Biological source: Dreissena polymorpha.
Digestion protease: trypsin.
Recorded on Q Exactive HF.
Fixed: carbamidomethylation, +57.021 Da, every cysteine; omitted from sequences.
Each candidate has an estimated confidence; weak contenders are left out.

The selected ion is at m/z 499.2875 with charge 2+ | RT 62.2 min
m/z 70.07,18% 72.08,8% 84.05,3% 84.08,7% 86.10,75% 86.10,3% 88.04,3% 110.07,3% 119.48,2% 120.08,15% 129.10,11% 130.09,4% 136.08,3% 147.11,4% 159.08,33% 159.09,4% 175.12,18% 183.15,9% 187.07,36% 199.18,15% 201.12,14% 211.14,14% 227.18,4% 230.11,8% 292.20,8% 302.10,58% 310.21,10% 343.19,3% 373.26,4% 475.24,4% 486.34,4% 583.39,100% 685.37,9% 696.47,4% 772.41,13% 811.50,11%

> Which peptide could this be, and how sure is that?
DADIPIVVR
Chance of being right: 99%

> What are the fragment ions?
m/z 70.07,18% [immonium P] 72.08,8% [immonium V] 84.05,3% [none] 84.08,7% [none] 86.10,75% [immonium L/I] 86.10,3% [none] 88.04,3% [a1] 110.07,3% [none] 119.48,2% [none] 120.08,15% [none] 129.10,11% [none] 130.09,4% [none] 136.08,3% [none] 147.11,4% [none] 159.08,33% [a2] 159.09,4% [none] 175.12,18% [y1] 183.15,9% [IP-CO internal] 187.07,36% [b2] 199.18,15% [none] 201.12,14% [none] 211.14,14% [IP internal] 227.18,4% [none] 230.11,8% [none] 292.20,8% [y5++] 302.10,58% [b3] 310.21,10% [PIV internal] 343.19,3% [none] 373.26,4% [y3] 475.24,4% [none] 486.34,4% [y4] 583.39,100% [y5] 685.37,9% [none] 696.47,4% [y6] 772.41,13% [none] 811.50,11% [y7]

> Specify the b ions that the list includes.
b2 and b3.

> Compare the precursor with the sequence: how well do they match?
The deviation from the calculated m/z of 499.2875 is +0.1 ppm.